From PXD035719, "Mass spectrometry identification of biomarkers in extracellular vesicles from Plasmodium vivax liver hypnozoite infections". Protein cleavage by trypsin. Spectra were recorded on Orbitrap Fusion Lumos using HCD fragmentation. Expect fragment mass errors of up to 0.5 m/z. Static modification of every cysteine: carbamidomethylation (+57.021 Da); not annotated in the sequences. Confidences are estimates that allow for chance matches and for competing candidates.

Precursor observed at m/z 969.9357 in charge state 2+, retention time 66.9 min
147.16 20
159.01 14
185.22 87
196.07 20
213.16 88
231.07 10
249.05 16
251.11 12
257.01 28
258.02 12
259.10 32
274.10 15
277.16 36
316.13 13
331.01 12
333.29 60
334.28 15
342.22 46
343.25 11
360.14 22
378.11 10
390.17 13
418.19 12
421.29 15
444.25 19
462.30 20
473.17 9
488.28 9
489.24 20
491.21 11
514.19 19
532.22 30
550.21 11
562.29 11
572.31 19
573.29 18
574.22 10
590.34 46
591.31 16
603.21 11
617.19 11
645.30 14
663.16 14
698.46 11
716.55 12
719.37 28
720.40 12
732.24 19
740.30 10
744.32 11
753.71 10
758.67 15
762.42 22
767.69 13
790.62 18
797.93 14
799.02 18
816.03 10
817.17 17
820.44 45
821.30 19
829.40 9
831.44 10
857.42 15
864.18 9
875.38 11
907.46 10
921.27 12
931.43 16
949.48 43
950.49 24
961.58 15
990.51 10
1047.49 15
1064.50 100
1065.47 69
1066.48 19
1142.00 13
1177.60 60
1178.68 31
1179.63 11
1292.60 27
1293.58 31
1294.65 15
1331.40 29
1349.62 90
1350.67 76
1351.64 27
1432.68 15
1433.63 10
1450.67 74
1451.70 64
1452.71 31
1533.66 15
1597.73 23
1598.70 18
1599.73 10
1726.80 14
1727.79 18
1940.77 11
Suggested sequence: VLEM(ox)TGDIDETEQEWK
Chance of being right: 0.99
Not ruled out: none
Chemical formula: C82H127N19O33S; Intensity explained: 60%; Bond coverage: 13 of 15; Observed mass: 1937.857 Da; Residues whose order the peaks leave open: V1-L2, E12-Q13
What each peak is: [(147.16, "y1"), (159.01, "imm. W"), (185.22, "a2"), (213.16, "b2"), (333.29, "y2"), (342.22, "b3"), (444.25, "y3-H2O"), (462.30, "y3"), (489.24, "b4"), (562.29, "a5"), (572.31, "b5-H2O or y4-H2O"), (590.34, "y4 or b5"), (719.37, "y5"), (720.40, "y5 M+1"), (744.32, "b7-H2O"), (762.42, "b7"), (820.44, "y6"), (821.30, "y6 M+1"), (857.42, "b8-H2O"), (864.18, "y14++"), (875.38, "b8"), (931.43, "y7-H2O"), (949.48, "y7"), (950.49, "y7 M+1"), (990.51, "b9"), (1047.49, "y8-NH3"), (1064.50, "y8"), (1065.47, "y8 M+1"), (1177.60, "y9"), (1178.68, "y9 M+1"), (1292.60, "y10"), (1349.62, "y11"), (1350.67, "y11 M+1"), (1432.68, "y12-H2O"), (1450.67, "y12"), (1451.70, "y12 M+1"), (1597.73, "y13"), (1598.70, "y13 M+1"), (1726.80, "y14"), (1727.79, "y14 M+1")]